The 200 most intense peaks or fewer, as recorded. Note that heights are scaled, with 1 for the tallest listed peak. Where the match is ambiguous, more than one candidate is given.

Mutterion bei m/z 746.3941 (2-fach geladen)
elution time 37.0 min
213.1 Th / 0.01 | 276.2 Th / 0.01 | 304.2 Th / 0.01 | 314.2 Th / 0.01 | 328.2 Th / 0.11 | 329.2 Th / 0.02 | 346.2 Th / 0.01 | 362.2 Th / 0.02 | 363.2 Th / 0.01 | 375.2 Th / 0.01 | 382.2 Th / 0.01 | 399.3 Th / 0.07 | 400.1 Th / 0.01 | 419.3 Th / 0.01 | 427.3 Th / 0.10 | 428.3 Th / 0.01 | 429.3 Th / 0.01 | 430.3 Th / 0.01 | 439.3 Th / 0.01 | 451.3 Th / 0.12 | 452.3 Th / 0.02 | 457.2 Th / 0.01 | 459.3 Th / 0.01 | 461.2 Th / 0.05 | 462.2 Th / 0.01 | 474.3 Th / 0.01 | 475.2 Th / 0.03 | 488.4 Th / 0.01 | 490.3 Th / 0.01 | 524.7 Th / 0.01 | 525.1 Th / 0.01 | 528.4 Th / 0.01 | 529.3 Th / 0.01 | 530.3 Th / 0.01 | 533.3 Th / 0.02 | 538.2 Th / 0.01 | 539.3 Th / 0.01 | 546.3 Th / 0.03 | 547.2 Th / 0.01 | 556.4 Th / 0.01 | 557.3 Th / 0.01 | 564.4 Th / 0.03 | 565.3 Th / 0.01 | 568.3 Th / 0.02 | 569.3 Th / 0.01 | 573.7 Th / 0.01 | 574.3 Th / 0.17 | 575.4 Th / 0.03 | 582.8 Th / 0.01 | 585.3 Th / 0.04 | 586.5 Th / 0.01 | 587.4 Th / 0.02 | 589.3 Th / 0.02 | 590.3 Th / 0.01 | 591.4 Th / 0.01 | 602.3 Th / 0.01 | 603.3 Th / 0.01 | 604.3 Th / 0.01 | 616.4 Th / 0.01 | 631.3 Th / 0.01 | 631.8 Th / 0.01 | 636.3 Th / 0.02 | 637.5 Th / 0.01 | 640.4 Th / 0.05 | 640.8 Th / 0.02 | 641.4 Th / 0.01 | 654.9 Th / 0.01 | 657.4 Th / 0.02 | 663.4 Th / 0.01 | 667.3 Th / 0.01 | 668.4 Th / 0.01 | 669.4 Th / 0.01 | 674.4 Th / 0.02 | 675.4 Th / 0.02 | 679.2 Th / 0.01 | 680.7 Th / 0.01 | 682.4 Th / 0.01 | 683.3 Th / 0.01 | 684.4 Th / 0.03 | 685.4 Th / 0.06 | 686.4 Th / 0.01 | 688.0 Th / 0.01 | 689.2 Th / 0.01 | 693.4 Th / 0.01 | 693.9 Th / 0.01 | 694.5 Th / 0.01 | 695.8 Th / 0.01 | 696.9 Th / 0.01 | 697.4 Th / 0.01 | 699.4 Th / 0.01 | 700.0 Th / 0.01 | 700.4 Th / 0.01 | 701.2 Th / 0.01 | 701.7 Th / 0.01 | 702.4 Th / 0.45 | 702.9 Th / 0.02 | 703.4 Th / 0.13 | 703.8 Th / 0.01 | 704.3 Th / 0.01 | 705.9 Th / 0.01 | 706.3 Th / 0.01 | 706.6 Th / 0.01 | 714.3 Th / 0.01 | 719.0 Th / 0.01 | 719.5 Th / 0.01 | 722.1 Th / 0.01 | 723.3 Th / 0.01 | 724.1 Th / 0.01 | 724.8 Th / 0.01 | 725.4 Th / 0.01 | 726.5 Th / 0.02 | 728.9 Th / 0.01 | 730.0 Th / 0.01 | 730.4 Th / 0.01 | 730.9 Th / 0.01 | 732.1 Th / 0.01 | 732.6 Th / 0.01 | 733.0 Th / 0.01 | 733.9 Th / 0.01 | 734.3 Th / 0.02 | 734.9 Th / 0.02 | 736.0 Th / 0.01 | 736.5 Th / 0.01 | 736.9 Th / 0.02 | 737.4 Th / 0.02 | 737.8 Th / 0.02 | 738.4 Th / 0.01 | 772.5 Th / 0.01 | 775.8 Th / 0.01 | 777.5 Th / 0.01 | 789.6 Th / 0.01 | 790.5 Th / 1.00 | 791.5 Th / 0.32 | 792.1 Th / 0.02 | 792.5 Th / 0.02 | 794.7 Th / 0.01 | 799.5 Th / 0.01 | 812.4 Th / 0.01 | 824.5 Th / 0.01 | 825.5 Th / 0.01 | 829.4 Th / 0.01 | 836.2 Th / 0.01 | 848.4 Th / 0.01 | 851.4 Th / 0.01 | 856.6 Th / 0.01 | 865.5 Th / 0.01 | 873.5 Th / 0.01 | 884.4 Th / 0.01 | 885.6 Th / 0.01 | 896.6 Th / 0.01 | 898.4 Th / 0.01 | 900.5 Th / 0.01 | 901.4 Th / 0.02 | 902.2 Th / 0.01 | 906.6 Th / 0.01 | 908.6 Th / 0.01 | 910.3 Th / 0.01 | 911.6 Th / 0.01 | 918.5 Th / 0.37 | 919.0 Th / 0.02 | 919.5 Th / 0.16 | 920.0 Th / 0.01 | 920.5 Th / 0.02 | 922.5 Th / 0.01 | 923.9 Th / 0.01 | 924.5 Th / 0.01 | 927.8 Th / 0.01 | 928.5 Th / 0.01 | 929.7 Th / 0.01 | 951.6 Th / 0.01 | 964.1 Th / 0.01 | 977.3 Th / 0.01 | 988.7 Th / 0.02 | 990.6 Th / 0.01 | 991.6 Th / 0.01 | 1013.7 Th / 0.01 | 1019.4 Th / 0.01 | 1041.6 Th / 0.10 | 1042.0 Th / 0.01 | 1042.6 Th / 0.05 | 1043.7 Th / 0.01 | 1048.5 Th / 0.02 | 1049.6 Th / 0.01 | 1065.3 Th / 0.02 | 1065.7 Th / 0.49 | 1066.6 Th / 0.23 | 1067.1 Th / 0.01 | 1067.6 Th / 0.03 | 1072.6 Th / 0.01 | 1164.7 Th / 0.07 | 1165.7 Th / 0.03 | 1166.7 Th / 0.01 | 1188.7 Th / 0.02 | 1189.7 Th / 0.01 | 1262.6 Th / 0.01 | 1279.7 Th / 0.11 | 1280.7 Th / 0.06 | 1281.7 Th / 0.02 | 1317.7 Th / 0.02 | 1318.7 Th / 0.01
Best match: VLDVFQPEIFER [0.99]
PTMs: none; Mass error: -2.2 ppm; Matched intensity: 67%; Bonds covered: 9 of 11; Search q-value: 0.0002; Protein's organism: Bifidobacterium longum; Residues the ladder does not order: V1-L2, P7-E8
Identified fragments: 451.3 [y3]; 564.4 [y4]; 790.5 [y6]; 918.5 [y7]; 1065.7 [y8]; 533.3 [y8²⁺]; 1164.7 [y9]; 1279.7 [y10]; 640.4 [y10²⁺]; 328.2 [b3]; 427.3 [b4]; 574.3 [b5]; 702.4 [b6]; 1041.6 [b9]; 1188.7 [b10]; 1317.7 [b11]; 684.4 [b6-H2O]; 685.4 [b6-NH3]; 399.3 [a4]; 674.4 [a6]; 428.3 [b4 iso1]; 452.3 [y3 iso1]; 565.3 [y4 iso1]; 575.4 [b5 iso1]; 686.4 [b6-NH3 iso1]; 791.5 [y6 iso1]; 1066.6 [y8 iso1]; 1165.7 [y9 iso1]; 1189.7 [b10 iso1]; 1280.7 [y10 iso1]; 1318.7 [b11 iso1]

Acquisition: Species listed for the study: Bifidobacterium longum subsp. infantis and Bifidobacterium longum subsp. infantis ATCC 15697 = JCM 1222 = DSM 20088. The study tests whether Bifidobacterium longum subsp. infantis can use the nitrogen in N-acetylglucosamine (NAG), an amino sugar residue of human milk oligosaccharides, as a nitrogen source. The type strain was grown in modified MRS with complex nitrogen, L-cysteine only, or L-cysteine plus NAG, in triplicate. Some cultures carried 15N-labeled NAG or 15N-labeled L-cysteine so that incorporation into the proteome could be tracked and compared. Sample conditions: strain: ATCC 15697 (UMA 272); material: cells; medium: modified MRS with L-cysteine 0.03% only; time: mid-exponential phase. Enzyme used for proteolysis: trypsin. The instrument used was Orbitrap Fusion. MS2 resolution: low (0.5 m/z tolerance).